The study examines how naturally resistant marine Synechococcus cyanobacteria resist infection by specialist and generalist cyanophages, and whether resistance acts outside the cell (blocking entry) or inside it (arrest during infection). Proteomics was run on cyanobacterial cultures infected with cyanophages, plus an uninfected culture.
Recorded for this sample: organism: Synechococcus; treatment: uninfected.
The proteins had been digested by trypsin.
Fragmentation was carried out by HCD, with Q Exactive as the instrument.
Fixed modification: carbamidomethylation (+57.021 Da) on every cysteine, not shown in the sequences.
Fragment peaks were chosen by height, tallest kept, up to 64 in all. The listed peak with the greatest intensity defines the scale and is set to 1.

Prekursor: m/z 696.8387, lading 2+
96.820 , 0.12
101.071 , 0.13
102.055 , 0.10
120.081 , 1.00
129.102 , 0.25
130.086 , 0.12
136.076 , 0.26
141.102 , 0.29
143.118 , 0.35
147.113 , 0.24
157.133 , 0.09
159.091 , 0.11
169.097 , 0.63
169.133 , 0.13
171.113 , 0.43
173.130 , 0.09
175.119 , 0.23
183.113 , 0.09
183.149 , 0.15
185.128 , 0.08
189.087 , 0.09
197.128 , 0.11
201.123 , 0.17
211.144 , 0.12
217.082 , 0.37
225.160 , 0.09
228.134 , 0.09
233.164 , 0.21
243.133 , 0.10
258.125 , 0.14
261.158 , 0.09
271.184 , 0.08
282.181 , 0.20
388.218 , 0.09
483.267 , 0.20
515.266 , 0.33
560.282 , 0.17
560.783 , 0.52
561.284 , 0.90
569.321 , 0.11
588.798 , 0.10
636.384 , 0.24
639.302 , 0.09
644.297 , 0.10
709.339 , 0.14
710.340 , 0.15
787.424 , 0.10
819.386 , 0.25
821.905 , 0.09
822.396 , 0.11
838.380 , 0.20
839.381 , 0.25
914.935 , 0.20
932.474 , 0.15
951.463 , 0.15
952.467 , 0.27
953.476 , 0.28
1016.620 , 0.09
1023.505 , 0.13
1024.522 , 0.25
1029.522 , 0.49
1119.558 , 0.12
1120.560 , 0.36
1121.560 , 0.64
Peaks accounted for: 147.113 is y1, 819.386 is y7, 932.474 is y8, 1029.522 is y9, 515.266 is y9 2+, 588.798 is y10 2+, 217.082 is b2, 129.102 is y1-H2O, 130.086 is y1-NH3, 189.087 is a2, 120.081 is immonium F, 136.076 is immonium Y
Call: TDFPLSTSSFYK (good)
Modified residues: none
Elemental formula: C65H93N13O21
Share of listed intensity explained: 26%
Measured neutral mass: 1391.663 Da